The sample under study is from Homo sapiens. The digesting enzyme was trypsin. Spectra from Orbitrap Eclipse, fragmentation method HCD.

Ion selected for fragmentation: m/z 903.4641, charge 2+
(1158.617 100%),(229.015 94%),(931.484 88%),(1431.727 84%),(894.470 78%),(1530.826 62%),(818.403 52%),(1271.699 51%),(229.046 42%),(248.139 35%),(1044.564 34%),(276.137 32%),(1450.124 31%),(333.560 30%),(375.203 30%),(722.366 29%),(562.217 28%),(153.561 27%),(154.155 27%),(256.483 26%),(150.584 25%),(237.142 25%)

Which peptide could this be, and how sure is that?
QFVC(+57.02)INILEDTQAVR - almost certain

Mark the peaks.
248.139,a2
276.137,b2
375.203,b3
818.403,y7
894.470,precursor-18^2+
931.484,y8
1044.564,y9
1158.617,y10
1271.699,y11
1431.727,y12

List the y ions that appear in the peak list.
y7, y8, y9, y10, y11 and y12.

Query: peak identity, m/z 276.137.
Ion b2 is the peak at m/z 276.137: the first 2 residues (QF), charge 1+.

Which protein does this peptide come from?
WD repeat-containing protein 47 (WDR47, O94967), residues 596 to 610.